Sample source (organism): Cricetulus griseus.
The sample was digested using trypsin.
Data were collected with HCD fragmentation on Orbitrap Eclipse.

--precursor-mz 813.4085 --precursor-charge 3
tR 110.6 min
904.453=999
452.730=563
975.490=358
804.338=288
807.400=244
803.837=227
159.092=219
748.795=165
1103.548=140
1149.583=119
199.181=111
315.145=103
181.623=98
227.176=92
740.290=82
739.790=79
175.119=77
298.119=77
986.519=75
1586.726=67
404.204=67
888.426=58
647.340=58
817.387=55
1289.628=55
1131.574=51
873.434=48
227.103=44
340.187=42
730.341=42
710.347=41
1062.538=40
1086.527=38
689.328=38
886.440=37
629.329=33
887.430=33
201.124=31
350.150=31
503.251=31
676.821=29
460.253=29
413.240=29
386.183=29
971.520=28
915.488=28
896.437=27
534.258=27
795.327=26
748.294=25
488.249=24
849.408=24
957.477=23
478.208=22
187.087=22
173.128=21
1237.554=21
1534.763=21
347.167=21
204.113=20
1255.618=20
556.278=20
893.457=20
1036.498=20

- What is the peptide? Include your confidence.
  LLADSFPELYWQAPPSYLGDR
Posterior probability: 0.99

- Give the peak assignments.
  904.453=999 y8
452.730=563 y8++
975.490=358 y9
804.338=288 unknown
807.400=244 y7
803.837=227 unknown
159.092=219 immonium W
748.795=165 unknown
1103.548=140 y10
1149.583=119 b10
199.181=111 a2
315.145=103 internal-WQ
181.623=98 unknown
227.176=92 b2
740.290=82 unknown
739.790=79 unknown
175.119=77 y1
298.119=77 unknown
986.519=75 b9
1586.726=67 unknown
404.204=67 y7++
888.426=58 unknown
647.340=58 b6
817.387=55 internal-PELYWQ
1289.628=55 y11
1131.574=51 b10-H2O
873.434=48 b8
227.103=44 internal-PE
340.187=42 internal-PEL
730.341=42 unknown
710.347=41 y6
1062.538=40 unknown
1086.527=38 y10-NH3
689.328=38 internal-PELYW
886.440=37 y8-H2O
629.329=33 b6-H2O
887.430=33 y8-NH3
201.124=31 unknown
350.150=31 internal-YW
503.251=31 internal-PELY
676.821=29 unknown
460.253=29 y4
413.240=29 b4
386.183=29 internal-WQA
971.520=28 unknown
915.488=28 unknown
896.437=27 y15++
534.258=27 unknown
795.327=26 unknown
748.294=25 unknown
488.249=24 y9++
849.408=24 unknown
957.477=23 y9-H2O
478.208=22 internal-YWQ
187.087=22 unknown
173.128=21 unknown
1237.554=21 unknown
1534.763=21 b13
347.167=21 y3
204.113=20 unknown
1255.618=20 unknown
556.278=20 unknown
893.457=20 unknown
1036.498=20 unknown